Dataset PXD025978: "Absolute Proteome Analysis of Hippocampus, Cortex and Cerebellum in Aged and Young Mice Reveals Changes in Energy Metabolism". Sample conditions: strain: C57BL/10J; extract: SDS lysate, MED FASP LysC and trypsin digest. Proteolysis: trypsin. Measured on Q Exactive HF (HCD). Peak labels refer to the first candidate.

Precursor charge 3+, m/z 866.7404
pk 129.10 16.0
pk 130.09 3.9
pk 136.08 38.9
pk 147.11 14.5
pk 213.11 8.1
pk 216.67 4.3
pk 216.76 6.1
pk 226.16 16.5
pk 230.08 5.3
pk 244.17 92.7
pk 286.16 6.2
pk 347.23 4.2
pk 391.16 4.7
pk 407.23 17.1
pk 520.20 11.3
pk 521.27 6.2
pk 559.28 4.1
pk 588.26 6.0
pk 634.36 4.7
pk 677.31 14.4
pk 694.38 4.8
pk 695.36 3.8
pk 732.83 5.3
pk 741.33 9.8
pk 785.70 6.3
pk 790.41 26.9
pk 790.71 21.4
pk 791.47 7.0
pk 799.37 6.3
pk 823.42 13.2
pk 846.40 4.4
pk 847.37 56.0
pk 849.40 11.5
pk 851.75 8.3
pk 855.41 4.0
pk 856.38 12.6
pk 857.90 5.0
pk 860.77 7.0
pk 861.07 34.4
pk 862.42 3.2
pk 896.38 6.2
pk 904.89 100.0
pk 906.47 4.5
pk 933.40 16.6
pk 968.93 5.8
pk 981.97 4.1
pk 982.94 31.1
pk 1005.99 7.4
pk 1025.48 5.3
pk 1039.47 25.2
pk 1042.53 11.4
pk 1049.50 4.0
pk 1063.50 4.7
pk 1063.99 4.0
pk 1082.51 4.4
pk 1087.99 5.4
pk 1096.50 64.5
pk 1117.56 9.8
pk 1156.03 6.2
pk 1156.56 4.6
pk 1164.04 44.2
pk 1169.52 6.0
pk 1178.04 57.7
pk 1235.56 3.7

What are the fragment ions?
147.11: y1 +K
244.17: y2 +P
407.23: y3 +Y
521.27: y4 +N
634.36: y5 +L
1117.56: y10
559.28: y10(2+)
1005.99: y17(2+)
230.08: b2 +ND
588.26: b5 +VCR
677.31: b11(2+)
741.33: b12(2+) +Q
847.37: b14(2+) +PD
904.89: b15(2+) +N[Deamidated]
933.40: b16(2+) +G
982.94: b17(2+) +V
1039.47: b18(2+) +L
1096.50: b19(2+) +N
1178.04: b20(2+) +Y
129.10: y1-H2O
130.09: y1-NH3
226.16: y2-H2O
896.38: b15-NH3(2+)
1087.99: b19-NH3(2+)
1169.52: b20-NH3(2+)
861.07: precursor-NH3(3+)
136.08: immonium Y

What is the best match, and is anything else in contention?
- NDVCRPGRYYEQPDN[Deamidated]GVLNYPK | very high, 99%

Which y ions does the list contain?
y1, y2, y3, y4, y5, y10 and y17.